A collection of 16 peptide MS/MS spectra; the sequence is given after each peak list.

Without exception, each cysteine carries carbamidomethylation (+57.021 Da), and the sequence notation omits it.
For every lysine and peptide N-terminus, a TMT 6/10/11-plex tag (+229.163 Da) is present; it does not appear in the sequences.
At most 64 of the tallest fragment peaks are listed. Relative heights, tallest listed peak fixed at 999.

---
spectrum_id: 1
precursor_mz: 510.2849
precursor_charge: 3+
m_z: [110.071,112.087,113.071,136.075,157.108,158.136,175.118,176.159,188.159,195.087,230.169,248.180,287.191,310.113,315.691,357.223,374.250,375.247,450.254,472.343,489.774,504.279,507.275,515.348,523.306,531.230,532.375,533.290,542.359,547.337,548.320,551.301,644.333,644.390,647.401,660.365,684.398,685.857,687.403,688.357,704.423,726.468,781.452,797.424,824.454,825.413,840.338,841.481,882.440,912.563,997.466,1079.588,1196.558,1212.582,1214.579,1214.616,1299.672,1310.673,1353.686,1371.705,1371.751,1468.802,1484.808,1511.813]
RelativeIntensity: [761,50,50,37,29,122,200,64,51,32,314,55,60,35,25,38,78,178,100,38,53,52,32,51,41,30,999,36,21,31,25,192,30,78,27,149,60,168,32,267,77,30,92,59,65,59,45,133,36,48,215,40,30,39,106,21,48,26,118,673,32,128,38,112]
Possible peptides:
- GYTHHGDKR: 99%
Peak labels: y1 (175.118); y2 (532.375); y3 (647.401); y4 (704.423); y5 (841.481); y6²⁺ (489.774); y7 (1079.588); b1 (287.191); b2 (450.254); b3 (551.301); b4 (688.357); b5 (825.413); b6 (882.440); b7 (997.466); y1-H2O (157.108); y2-NH3 (515.348); y3-NH3²⁺ (315.691); y4-NH3 (687.403); y5-NH3 (824.454); b3-H2O (533.290); a3 (523.306); a4 (660.365); a5 (797.424); precursor-H2O³⁺ (504.279); HG internal (195.087); HGD internal (310.113); H immonium (110.071); R-NH3 immonium (112.087); Y immonium (136.075); whole tag (230.169)

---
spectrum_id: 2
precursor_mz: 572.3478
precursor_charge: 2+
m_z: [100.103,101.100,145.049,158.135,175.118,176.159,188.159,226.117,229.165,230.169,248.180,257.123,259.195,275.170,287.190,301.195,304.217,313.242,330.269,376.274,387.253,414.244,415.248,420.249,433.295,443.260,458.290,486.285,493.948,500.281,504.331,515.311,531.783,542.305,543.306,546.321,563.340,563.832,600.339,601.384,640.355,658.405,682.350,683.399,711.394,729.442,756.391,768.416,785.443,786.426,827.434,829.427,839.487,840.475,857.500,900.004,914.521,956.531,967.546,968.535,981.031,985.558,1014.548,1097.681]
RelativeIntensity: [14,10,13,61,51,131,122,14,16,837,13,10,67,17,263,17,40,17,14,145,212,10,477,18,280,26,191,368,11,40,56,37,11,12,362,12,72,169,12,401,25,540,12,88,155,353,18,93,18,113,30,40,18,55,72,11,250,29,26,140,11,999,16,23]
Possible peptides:
- GQAGPAGK: 99%
Peak labels: y1 (376.274); y2 (433.295); y3 (504.331); y4 (601.384); y4²⁺ (301.195); y5 (658.405); y6 (729.442); y7 (857.500); b1 (287.190); b2 (415.248); b3 (486.285); b4 (543.306); b5 (640.355); b6 (711.394); b7 (768.416); y7-NH3 (840.475); a1 (259.195); a2 (387.253); a3 (458.290); a4 (515.311); a6 (683.399); precursor-H2O²⁺ (563.340); precursor-NH3²⁺ (563.832); AGP internal (226.117); QAG internal (257.123); whole tag (230.169)

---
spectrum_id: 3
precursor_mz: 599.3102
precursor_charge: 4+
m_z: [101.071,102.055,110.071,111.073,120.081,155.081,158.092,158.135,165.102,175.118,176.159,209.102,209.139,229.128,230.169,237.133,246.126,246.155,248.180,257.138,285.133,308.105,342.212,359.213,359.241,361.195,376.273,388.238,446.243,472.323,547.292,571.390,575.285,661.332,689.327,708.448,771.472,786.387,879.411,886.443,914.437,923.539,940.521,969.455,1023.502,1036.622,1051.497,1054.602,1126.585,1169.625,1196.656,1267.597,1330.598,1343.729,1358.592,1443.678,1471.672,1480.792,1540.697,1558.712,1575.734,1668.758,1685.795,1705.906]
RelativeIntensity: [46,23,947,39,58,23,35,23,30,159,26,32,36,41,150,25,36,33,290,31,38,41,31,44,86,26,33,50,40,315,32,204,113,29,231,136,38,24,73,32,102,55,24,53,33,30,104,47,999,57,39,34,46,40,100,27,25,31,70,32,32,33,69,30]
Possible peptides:
- ESENPGAHFCISQHVILAR: 99%
Peak labels: y1 (175.118); y2 (246.155); y3 (359.241); y4 (472.323); y5 (571.390); y6 (708.448); y8 (923.539); y9 (1036.622); y10 (1196.656); y11 (1343.729); y12 (1480.792); y15 (1705.906); b1 (359.213); b2 (446.243); b3 (575.285); b4 (689.327); b5 (786.387); b7 (914.437); b8 (1051.497); b10 (1358.592); b11 (1471.672); b12 (1558.712); y1-NH3 (158.092); y2-NH3 (229.128); y3-NH3 (342.212); b12-H2O (1540.697); b13-H2O (1668.758); a3 (547.292); a4 (661.332); a7 (886.443); a8 (1023.502); a10 (1330.598); a11 (1443.678); PG internal (155.081); AH internal (209.102); HV-CO internal (209.139); HV internal (237.133); HF-CO internal (257.138); HF internal (285.133); FC internal (308.105); Q immonium (101.071); E immonium (102.055); H immonium (110.071); F immonium (120.081); whole tag (230.169); H immonium iso1 (111.073)

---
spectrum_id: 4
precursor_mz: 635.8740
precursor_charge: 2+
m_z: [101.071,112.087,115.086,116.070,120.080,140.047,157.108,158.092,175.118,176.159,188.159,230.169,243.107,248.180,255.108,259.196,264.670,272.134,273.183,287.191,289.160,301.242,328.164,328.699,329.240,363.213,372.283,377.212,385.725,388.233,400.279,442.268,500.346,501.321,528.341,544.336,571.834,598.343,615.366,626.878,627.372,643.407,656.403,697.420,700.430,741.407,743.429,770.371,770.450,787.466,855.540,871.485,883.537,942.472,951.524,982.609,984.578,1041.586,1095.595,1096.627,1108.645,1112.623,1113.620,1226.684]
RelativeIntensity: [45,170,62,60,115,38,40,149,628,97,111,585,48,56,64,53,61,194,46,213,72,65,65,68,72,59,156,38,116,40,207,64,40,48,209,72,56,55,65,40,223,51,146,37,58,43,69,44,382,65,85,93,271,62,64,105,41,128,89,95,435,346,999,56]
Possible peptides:
- GLQQNLVNR: 99%
Peak labels: y1 (175.118); y2 (289.160); y3 (388.233); y4 (501.321); y5 (615.366); y6 (743.429); y7 (871.485); y8 (984.578); b1 (287.191); b2 (400.279); b3 (528.341); b4 (656.403); b5 (770.450); b6 (883.537); b7 (982.609); b8 (1096.627); y1-NH3 (158.092); y2-NH3 (272.134); y5-NH3 (598.343); a1 (259.196); a2 (372.283); a3 (500.346); a6 (855.540); precursor-H2O²⁺ (626.878); precursor-NH3²⁺ (627.372); Q immonium (101.071); R-NH3 immonium (112.087)

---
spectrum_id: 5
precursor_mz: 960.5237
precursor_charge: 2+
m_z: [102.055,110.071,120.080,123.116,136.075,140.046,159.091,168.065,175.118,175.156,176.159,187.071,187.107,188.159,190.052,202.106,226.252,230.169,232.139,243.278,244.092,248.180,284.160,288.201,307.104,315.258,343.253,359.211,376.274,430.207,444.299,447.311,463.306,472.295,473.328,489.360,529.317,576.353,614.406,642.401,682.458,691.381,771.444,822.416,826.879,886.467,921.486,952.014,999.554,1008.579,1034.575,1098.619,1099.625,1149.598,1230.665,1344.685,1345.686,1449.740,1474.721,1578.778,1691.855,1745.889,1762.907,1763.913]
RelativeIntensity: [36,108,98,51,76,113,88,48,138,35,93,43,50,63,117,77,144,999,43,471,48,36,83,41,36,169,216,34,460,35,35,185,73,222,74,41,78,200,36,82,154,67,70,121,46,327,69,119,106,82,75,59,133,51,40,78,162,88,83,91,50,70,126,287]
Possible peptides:
- LEGLEDIVMDEAK: 99%
Peak labels: y1 (376.274); y2 (447.311); y3 (576.353); y4 (691.381); y5 (822.416); y6 (921.486); y7 (1034.575); y8 (1149.598); b1 (343.253); b2 (472.295); b3 (529.317); b4 (642.401); b5 (771.444); b6 (886.467); b7 (999.554); b8 (1098.619); b10 (1344.685); a1 (315.258); a2 (444.299); a4 (614.406); precursor-NH3²⁺ (952.014); E immonium (102.055); whole tag (230.169)

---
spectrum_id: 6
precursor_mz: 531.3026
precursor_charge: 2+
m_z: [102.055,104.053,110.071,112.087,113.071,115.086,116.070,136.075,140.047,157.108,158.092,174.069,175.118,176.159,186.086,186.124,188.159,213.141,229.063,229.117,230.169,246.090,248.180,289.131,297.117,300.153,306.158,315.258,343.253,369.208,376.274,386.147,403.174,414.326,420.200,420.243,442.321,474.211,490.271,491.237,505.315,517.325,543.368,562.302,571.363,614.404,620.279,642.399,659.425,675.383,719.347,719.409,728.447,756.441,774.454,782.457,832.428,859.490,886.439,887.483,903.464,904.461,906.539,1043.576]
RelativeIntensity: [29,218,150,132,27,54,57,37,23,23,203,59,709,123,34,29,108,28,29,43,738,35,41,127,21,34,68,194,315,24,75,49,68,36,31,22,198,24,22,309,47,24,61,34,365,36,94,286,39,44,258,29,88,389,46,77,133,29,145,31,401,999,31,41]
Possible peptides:
- LVEANMR: 99%
Peak labels: y1 (175.118); y2 (306.158); y3 (420.200); y4 (491.237); y5 (620.279); y6 (719.347); b1 (343.253); b2 (442.321); b3 (571.363); b4 (642.399); b5 (756.441); b6 (887.483); y1-H2O (157.108); y1-NH3 (158.092); y2-NH3 (289.131); y3-NH3 (403.174); y4-NH3 (474.211); a1 (315.258); a2 (414.326); a3 (543.368); a4 (614.404); a5 (728.447); a6 (859.490); AN internal (186.086); VE internal (229.117); NM internal (246.090); VEA internal (300.153); E immonium (102.055); M immonium (104.053); R-NH3 immonium (112.087); whole tag (230.169)

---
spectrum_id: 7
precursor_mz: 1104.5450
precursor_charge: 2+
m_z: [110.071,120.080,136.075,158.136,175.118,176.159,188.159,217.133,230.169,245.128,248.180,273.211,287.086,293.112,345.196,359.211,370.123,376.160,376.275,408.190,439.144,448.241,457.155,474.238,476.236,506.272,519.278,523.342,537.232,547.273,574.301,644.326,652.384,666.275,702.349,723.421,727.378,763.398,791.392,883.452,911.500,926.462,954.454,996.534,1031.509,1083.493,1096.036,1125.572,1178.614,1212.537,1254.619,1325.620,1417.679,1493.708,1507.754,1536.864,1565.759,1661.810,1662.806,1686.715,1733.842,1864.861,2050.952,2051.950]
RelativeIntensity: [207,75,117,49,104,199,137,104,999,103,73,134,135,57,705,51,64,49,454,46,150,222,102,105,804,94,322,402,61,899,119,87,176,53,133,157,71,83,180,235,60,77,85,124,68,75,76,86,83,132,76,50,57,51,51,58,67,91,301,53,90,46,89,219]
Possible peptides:
- DMAPFYEELCAEFK: 99%
Peak labels: y1 (376.275); y2 (523.342); y3 (652.384); y4 (723.421); y5 (883.452); y6 (996.534); y7 (1125.572); y8 (1254.619); y9 (1417.679); y11 (1661.810); b1 (345.196); b2 (476.236); b3 (547.273); b4 (644.326); b5 (791.392); b6 (954.454); b7 (1083.493); b8 (1212.537); b9 (1325.620); a2 (448.241); a3 (519.278); a5 (763.398); a6 (926.462); PF-CO internal (217.133); PF internal (245.128); YE internal (293.112); PFY internal (408.190); PFYE internal (537.232); PFYEE internal (666.275); F immonium (120.080); Y immonium (136.075); whole tag (230.169)

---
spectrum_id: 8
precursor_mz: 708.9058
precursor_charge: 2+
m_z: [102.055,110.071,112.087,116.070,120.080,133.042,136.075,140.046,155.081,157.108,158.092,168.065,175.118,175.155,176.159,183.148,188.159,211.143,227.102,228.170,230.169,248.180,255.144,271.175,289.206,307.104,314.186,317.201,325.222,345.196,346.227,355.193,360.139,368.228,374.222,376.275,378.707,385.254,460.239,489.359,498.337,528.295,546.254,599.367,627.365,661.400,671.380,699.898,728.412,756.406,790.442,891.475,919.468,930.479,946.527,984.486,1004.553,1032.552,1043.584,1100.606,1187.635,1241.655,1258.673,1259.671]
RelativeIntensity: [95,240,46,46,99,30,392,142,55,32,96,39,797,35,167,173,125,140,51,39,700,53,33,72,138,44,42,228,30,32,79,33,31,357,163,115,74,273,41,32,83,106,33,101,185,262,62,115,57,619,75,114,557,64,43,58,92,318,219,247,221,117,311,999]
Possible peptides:
- SGPGVEYIPLR: 99%
Peak labels: y1 (175.118); y3 (385.254); y4 (498.337); y5 (661.400); y6 (790.442); y8 (946.527); y9 (1043.584); y10 (1100.606); b1 (317.201); b2 (374.222); b4 (528.295); b5 (627.365); b6 (756.406); b7 (919.468); b8 (1032.552); y1-H2O (157.108); y1-NH3 (158.092); y2-NH3 (271.175); y3-NH3 (368.228); a1 (289.206); a2 (346.227); a5 (599.367); a6 (728.412); a7 (891.475); a8 (1004.553); precursor-H2O²⁺ (699.898); GP internal (155.081); IP-CO internal (183.148); IP internal (211.143); PGVEY internal (546.254); E immonium (102.055); R-NH3 immonium (112.087); Y immonium (136.075); whole tag (230.169)

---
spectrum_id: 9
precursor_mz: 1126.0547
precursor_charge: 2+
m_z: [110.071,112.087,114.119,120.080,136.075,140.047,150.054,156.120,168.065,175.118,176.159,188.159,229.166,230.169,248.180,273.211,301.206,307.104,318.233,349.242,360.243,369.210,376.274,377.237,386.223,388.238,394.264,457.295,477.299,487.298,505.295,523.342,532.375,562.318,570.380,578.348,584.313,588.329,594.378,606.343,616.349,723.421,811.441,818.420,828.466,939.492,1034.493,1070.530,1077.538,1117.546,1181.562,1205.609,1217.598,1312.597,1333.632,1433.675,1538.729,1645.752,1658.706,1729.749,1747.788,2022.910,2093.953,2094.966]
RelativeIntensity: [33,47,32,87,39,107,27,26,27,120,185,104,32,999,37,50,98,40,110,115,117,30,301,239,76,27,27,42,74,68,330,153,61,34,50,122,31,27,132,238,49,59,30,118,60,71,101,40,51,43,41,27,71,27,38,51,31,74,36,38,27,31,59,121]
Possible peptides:
- FQTPDTDFMSEEAFK: 99%
Peak labels: y1 (376.274); y2 (523.342); y3 (594.378); y4 (723.421); y6 (939.492); y7 (1070.530); y8 (1217.598); y10 (1433.675); y12 (1645.752); b1 (377.237); b2 (505.295); b3 (606.343); b5 (818.420); b7 (1034.493); b8 (1181.562); b9 (1312.597); b3-H2O (588.329); a1 (349.242); a2 (477.299); a3 (578.348); F immonium (120.080); whole tag (230.169)

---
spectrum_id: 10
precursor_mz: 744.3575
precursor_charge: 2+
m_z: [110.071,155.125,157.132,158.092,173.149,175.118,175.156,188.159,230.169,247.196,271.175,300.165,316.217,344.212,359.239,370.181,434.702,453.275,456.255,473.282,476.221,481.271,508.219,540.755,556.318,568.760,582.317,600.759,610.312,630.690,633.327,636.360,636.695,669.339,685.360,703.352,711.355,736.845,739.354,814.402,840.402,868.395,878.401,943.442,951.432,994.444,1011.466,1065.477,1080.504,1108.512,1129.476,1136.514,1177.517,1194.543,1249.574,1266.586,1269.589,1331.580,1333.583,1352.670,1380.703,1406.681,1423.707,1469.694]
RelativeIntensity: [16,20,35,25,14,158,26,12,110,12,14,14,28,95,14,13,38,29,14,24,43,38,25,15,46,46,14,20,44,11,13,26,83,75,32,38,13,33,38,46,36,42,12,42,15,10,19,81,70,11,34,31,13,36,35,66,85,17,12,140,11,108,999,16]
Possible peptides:
- NHEEEM[Oxidation]NALR: 99%
Peak labels: y1 (175.118); y3 (359.239); y4 (473.282); y7 (878.401); b1 (344.212); b2 (481.271); b3 (610.312); b4 (739.354); b5 (868.395); b5²⁺ (434.702); b6²⁺ (508.219); b7 (1129.476); b8²⁺ (600.759); y1-NH3 (158.092); y2-NH3 (271.175); y4-NH3 (456.255); y5-CH4SO (556.318); y6-CH4SO (685.360); y7-CH4SO (814.402); y8-CH4SO (943.442); y9-CH4SO (1080.504); b6-CH4SO (951.432); b7-CH4SO (1065.477); b8-CH4SO (1136.514); a1 (316.217); a2 (453.275); a3 (582.317); a4 (711.355); a5 (840.402); H immonium (110.071); whole tag (230.169)

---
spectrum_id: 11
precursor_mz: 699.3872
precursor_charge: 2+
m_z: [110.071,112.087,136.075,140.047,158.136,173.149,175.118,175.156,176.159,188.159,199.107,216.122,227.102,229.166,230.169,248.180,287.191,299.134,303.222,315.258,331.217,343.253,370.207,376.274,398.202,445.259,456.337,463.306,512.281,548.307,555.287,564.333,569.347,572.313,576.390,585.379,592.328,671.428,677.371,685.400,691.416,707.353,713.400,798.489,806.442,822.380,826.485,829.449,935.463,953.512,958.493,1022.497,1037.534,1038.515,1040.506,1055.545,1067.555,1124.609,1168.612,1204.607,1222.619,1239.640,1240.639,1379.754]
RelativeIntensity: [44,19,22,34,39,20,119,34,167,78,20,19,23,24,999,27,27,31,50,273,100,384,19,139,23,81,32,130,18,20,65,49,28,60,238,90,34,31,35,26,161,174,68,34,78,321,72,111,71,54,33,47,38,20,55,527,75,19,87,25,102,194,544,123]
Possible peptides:
- TNFDDLSK: 99%
Peak labels: y1 (376.274); y2 (463.306); y3 (576.390); y4 (691.416); y5 (806.442); y6 (953.512); y7 (1067.555); b1 (331.217); b2 (445.259); b3 (592.328); b4 (707.353); b5 (822.380); b6 (935.463); b7 (1022.497); a1 (303.222); a3 (564.333); whole tag (230.169)

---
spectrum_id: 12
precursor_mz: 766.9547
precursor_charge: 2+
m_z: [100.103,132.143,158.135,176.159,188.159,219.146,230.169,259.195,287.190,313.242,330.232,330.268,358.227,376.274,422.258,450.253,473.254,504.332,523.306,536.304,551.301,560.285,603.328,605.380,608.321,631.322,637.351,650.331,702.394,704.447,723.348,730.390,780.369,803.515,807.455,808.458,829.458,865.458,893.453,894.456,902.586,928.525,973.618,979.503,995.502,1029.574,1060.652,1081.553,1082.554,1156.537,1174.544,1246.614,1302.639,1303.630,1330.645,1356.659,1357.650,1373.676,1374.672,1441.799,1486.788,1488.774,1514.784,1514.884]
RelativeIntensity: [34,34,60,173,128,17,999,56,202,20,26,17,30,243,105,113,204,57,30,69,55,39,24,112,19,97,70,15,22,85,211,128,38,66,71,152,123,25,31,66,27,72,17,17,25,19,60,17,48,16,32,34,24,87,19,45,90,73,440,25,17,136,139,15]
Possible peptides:
- GADSAVVVTQK: 99%
Peak labels: y1 (376.274); y2 (504.332); y3 (605.380); y4 (704.447); y5 (803.515); y6 (902.586); y7 (973.618); y8 (1060.652); b1 (287.190); b2 (358.227); b3 (473.254); b4 (560.285); b5 (631.322); b6 (730.390); b7 (829.458); b8 (928.525); b9 (1029.574); a1 (259.195); a2 (330.232); a5 (603.328); a6 (702.394); whole tag (230.169)

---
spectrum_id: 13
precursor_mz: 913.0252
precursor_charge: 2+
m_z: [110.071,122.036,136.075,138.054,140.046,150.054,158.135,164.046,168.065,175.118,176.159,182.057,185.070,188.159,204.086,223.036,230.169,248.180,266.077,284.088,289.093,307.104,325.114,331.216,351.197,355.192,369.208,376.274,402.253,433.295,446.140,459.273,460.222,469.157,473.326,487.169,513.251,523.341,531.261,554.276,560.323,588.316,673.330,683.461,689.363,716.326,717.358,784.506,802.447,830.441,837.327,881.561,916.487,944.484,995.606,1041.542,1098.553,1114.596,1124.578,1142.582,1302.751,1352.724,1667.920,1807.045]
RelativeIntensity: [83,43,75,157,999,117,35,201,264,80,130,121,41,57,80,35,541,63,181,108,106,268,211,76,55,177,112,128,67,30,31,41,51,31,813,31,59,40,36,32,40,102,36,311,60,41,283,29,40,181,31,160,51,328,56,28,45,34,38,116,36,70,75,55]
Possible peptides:
- TAGEEINPTPLPK: 99%
Peak labels: y1 (376.274); y2 (473.326); y4 (683.461); y5 (784.506); y6 (881.561); y7 (995.606); b1 (331.216); b2 (402.253); b3 (459.273); b4 (588.316); b5 (717.358); b6 (830.441); b7 (944.484); b8 (1041.542); b9 (1142.582); b11 (1352.724); b9-H2O (1124.578); a4 (560.323); a5 (689.363); a6 (802.447); a7 (916.487); a9 (1114.596); whole tag (230.169)

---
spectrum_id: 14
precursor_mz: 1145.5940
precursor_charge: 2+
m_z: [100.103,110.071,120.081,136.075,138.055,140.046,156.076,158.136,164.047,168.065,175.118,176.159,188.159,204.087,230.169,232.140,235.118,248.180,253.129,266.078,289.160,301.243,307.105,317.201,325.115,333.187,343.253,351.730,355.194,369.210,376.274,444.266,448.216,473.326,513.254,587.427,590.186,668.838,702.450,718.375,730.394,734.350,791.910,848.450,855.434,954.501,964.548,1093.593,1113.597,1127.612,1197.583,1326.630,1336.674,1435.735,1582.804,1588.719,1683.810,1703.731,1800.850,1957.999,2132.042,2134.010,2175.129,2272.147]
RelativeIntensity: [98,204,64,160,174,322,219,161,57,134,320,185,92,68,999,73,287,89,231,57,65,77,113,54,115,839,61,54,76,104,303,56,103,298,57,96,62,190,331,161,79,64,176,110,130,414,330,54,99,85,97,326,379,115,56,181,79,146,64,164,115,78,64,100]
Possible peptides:
- KDFDEQDVFLFDTGR: 99%
Peak labels: y1 (175.118); y2 (232.140); y3 (333.187); y4 (448.216); y7 (855.434); y8 (954.501); y10 (1197.583); y11 (1326.630); y13 (1588.719); y14 (1703.731); b1 (587.427); b2 (702.450); b4 (964.548); b5 (1093.593); b7 (1336.674); b7²⁺ (668.838); b8 (1435.735); b8²⁺ (718.375); b9 (1582.804); b9²⁺ (791.910); b10²⁺ (848.450); b12 (1957.999); F immonium (120.081); whole tag (230.169)

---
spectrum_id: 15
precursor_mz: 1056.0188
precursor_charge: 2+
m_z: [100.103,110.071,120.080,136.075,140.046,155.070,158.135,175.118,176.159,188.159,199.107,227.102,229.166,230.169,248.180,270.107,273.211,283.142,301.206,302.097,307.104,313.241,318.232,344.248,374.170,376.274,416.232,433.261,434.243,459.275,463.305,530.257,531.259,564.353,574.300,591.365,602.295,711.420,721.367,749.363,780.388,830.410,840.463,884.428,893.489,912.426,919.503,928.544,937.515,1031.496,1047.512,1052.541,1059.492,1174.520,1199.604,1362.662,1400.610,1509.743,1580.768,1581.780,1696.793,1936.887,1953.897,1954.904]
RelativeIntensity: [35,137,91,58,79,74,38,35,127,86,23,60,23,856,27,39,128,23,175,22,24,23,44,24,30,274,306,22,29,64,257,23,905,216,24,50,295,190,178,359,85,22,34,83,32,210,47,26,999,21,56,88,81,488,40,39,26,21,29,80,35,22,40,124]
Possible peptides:
- ADDAFYFDPEFTSK: 99%
Peak labels: y1 (376.274); y2 (463.305); y3 (564.353); y4 (711.420); y5 (840.463); y6 (937.515); y7 (1052.541); y8 (1199.604); y9 (1362.662); y10 (1509.743); y11 (1580.768); b1 (301.206); b2 (416.232); b3 (531.259); b4 (602.295); b5 (749.363); b6 (912.426); b7 (1059.492); b8 (1174.520); b10 (1400.610); y6-H2O (919.503); a1 (273.211); a4 (574.300); a5 (721.367); a6 (884.428); a7 (1031.496); precursor-NH3²⁺ (1047.512); PE-CO internal (199.107); PE internal (227.102); DDA internal (302.097); PEF internal (374.170); F immonium (120.080); Y immonium (136.075); whole tag (230.169)

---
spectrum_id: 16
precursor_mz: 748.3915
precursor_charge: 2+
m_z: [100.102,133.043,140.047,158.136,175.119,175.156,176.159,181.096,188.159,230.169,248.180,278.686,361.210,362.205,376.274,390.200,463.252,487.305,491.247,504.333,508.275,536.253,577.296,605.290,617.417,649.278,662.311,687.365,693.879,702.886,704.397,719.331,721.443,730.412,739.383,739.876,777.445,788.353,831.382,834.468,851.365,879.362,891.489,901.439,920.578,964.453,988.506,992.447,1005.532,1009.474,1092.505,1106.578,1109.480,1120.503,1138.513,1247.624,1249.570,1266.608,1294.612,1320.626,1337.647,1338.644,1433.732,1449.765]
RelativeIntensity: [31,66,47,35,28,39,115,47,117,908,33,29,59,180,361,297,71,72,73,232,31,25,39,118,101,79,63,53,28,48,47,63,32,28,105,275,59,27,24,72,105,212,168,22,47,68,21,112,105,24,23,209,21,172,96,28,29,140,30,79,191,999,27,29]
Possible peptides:
- CTNGGCIQK: 99%
Peak labels: y1 (376.274); y2 (504.333); y3 (617.417); y4 (777.445); y5 (834.468); y6 (891.489); y7 (1005.532); y8 (1106.578); b1 (390.200); b2 (491.247); b3 (605.290); b4 (662.311); b5 (719.331); b6 (879.362); b7 (992.447); b8 (1120.503); y2-NH3 (487.305); y7-NH3 (988.506); a1 (362.205); a2 (463.252); a3 (577.296); a6 (851.365); a7 (964.453); a8 (1092.505); precursor-H2O²⁺ (739.383); precursor-NH3²⁺ (739.876); C(cam) immonium (133.043); whole tag (230.169)

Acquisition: The sample material stems from Nematostella vectensis. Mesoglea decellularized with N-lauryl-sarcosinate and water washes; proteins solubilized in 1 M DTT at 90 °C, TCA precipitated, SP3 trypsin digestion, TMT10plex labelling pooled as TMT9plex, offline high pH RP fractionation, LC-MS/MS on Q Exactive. Digestion enzyme: trypsin. Instrument used: Q Exactive.